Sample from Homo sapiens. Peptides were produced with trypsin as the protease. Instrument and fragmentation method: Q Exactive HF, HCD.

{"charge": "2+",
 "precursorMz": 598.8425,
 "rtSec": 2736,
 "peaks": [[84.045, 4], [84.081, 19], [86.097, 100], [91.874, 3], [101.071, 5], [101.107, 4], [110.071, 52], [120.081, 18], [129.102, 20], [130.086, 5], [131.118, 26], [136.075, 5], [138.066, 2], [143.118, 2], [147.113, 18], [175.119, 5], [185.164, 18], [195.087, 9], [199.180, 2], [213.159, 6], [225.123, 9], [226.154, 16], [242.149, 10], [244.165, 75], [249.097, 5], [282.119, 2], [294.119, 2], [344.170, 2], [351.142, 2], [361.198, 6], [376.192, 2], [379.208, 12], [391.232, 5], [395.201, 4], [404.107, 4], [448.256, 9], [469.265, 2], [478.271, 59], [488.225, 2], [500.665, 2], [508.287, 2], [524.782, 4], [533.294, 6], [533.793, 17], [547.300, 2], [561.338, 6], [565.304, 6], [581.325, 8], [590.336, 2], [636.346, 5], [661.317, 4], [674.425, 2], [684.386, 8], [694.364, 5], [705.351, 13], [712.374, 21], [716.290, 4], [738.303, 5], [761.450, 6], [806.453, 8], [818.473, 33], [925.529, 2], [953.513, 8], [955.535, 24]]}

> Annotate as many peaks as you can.
| m/z | ion |
|---|---|
| 147.113 | y1 +K |
| 244.165 | y2 +P |
| 391.232 | y3 +F |
| 448.256 | y4 +G |
| 561.338 | y5 +L |
| 674.425 | y6 +I |
| 761.450 | y7 +S |
| 818.473 | y8 +G |
| 955.535 | y9 +H |
| 478.271 | y9^2+ |
| 242.149 | b2 +LQ |
| 379.208 | b3 +H |
| 636.346 | b6 +GSI |
| 806.453 | b8 +LG |
| 953.513 | b9 +F |
| 129.102 | y1-H2O |
| 130.086 | y1-NH3 |
| 226.154 | y2-H2O |
| 469.265 | y9-H2O^2+ |
| 533.294 | y10-H2O^2+ |
| 533.793 | y10-NH3^2+ |
| 225.123 | b2-NH3 |
| 361.198 | b3-H2O |
| 925.529 | a9 |
| 590.336 | p-NH3^2+ |
| 195.087 | internal HG |
| 282.119 | internal HGS |
| 395.201 | internal HGSI |
| 84.045 | immonium Q-NH3 |
| 84.081 | immonium K-NH3 |
| 86.097 | immonium L/I |
| 101.071 | immonium Q |
| 101.107 | immonium K |
| 110.071 | immonium H |
| 120.081 | immonium F |

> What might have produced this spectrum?
LQHGSILGFPK [99%]

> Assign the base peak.
The identity of the m/z 86.097 peak is immonium L/I: the immonium ion of leucine or isoleucine.